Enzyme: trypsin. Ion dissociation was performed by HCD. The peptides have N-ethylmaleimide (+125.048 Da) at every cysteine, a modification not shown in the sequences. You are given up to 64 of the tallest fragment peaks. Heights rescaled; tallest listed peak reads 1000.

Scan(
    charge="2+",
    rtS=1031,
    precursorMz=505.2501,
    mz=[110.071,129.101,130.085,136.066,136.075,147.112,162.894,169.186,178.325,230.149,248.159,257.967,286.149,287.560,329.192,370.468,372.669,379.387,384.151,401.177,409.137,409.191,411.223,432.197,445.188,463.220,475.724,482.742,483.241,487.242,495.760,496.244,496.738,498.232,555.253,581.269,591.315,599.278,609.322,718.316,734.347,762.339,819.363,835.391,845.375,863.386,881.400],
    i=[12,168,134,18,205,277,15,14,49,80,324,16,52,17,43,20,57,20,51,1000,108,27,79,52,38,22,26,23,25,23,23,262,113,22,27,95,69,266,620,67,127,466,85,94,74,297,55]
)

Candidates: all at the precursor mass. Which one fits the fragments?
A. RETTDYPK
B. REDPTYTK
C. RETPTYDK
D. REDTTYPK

Choice B, REDPTYTK.

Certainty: 0.99
Ion assignments: y1 at 147.112, y2 at 248.159, y3 at 411.223, y5 at 609.322, b2 at 286.149, b3 at 401.177, b4 at 498.232, b5 at 599.278, b6 at 762.339, b7 at 863.386, b7^2 at 432.197, y1-18 at 129.101, y1-17 at 130.085, y2-18 at 230.149, y5-18 at 591.315, b3-17 at 384.151, b5-18 at 581.269, b6-18^2 at 372.669, b7-18 at 845.375, a6 at 734.347, a7 at 835.391, prec-18^2 at 496.244, prec-17^2 at 496.738, internal PTYT at 463.220, imm(Y) at 136.075